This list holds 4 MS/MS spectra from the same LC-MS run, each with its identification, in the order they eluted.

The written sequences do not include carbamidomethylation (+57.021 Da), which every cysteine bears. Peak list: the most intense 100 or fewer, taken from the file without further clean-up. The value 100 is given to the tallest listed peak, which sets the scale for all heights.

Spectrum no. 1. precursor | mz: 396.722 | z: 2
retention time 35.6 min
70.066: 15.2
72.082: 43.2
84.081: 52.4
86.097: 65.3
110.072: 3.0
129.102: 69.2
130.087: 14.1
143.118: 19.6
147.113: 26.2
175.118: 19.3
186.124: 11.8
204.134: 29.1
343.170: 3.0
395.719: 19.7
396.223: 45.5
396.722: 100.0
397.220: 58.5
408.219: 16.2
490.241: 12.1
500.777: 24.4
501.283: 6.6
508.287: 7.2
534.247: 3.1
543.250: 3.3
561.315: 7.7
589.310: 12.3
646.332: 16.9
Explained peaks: Imm-V (72.08), Imm-K-NH3 (84.08), y1-H2O (129.10), y1-NH3 (130.09), y1 (147.11), y2-H2O (186.12), y2 (204.13), b3 (343.17), precursor++ (396.72), precursor++ isotope (397.22), b4 (490.24), a5 (561.32), b5 (589.31), b6 (646.33)
Leading candidate: ARDFVGK
Match probability: 0.99
Modifications: none
Taxon: Pseudomonas putida

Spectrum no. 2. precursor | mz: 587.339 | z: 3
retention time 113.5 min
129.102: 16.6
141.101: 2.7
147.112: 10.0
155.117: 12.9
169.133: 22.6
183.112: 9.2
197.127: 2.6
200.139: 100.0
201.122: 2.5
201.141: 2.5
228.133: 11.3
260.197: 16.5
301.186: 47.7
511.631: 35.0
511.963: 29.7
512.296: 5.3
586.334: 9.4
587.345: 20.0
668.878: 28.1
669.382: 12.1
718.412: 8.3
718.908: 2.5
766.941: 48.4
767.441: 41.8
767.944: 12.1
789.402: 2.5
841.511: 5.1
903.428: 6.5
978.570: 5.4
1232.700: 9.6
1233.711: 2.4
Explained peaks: y1-H2O (129.10), y1 (147.11), int. PV-CO (169.13), int. PV (197.13), a2 (200.14), a2 isotope (201.14), b2 (228.13), y3 (301.19), y15+++ (511.63), y15+++ isotope (511.96), y15+++ 2nd isotope (512.30), y13++ (668.88), y13++ isotope (669.38), y14++ (718.41), y14++ isotope (718.91), y15++ (766.94), y15++ isotope (767.44), y15++ 2nd isotope (767.94), y8 (841.51), y9 (978.57)
Leading candidate: NIPVGSTIHGIELKPGK
Match probability: 0.90
Modifications: none
Taxon: Pseudomonas putida

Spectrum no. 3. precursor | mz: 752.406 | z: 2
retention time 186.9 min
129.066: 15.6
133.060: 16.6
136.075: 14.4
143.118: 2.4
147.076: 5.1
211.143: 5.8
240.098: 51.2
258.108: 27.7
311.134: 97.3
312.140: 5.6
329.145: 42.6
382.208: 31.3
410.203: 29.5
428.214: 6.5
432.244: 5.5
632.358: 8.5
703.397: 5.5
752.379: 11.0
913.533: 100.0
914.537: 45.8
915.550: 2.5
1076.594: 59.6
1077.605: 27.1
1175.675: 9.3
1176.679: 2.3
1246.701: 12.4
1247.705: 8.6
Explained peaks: Imm-Y (136.08), int. PL (211.14), b2-H2O (240.10), b2 (258.11), b3-H2O (311.13), b3-H2O isotope (312.14), b3 (329.15), b4-H2O (410.20), b4 (428.21), y4 (432.24), y6 (632.36), y7 (703.40), y9 (913.53), y9 isotope (914.54), y10 (1076.59), y10 isotope (1077.61), y11 (1175.68), y11 isotope (1176.68), y12 (1246.70), y12 isotope (1247.71)
Leading candidate: EQAVYPLASLVEGK
Match probability: 0.99
Modifications: none
Taxon: Pseudomonas putida

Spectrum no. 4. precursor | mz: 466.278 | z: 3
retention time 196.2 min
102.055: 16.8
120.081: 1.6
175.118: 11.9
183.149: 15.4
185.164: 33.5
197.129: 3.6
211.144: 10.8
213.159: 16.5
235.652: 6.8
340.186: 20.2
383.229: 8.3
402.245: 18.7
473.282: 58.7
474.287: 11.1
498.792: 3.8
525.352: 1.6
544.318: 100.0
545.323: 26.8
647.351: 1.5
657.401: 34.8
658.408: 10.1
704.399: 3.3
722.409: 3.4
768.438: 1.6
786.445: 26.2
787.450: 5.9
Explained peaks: Imm-E (102.06), y1 (175.12), int. PL-CO (183.15), a2 (185.16), int. PL (211.14), b2 (213.16), int. PLE (340.19), b4-H2O (383.23), y3 (402.25), y4 (473.28), y4 isotope (474.29), y9++ (498.79), y5 (544.32), y5 isotope (545.32), y6 (657.40), y6 isotope (658.41), b7-H2O (722.41), y7-H2O (768.44), y7 (786.45), y7 isotope (787.45)
Leading candidate: VLSTPLEIAANLR
Match probability: 0.99
Modifications: none
Taxon: Pseudomonas putida

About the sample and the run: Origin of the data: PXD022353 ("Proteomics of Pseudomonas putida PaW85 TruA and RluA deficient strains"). Material from Pseudomonas putida KT2440 was analysed. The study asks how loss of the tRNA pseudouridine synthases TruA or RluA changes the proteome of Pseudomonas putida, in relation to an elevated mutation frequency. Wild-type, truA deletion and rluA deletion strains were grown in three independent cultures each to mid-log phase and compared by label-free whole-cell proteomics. Digestion enzyme: trypsin. Instrument = LTQ Orbitrap XL.